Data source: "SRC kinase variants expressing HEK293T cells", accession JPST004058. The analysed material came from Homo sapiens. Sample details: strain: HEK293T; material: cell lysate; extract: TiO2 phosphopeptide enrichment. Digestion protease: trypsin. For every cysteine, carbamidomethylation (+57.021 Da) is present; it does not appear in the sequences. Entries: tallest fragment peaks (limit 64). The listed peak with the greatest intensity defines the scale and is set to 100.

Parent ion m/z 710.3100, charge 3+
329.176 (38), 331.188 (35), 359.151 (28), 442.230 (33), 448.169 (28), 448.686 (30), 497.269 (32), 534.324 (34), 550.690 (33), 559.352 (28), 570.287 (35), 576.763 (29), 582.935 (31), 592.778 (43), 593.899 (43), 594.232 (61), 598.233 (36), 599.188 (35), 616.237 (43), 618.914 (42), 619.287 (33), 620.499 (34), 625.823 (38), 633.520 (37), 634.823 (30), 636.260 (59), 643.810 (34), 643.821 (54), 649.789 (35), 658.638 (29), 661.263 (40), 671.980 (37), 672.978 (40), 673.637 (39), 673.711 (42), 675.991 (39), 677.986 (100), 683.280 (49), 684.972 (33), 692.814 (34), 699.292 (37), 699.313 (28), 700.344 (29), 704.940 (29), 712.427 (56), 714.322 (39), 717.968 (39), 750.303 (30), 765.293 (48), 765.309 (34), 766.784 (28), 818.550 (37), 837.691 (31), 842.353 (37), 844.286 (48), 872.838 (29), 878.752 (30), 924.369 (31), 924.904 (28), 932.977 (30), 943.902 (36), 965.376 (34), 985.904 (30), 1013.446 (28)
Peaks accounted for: 619.287 b11(2+); 634.823 b12-98(2+); 712.427 b6
Putative IDs:
#1 KLEEVLS(ph)TEGAEENGNSDK (prob. 30%)
#2 KLEEVLST(ph)EGAEENGNSDK (prob. 15%)
#3 KLEEVLSTEGAEENGNS(ph)DK (prob. 10%)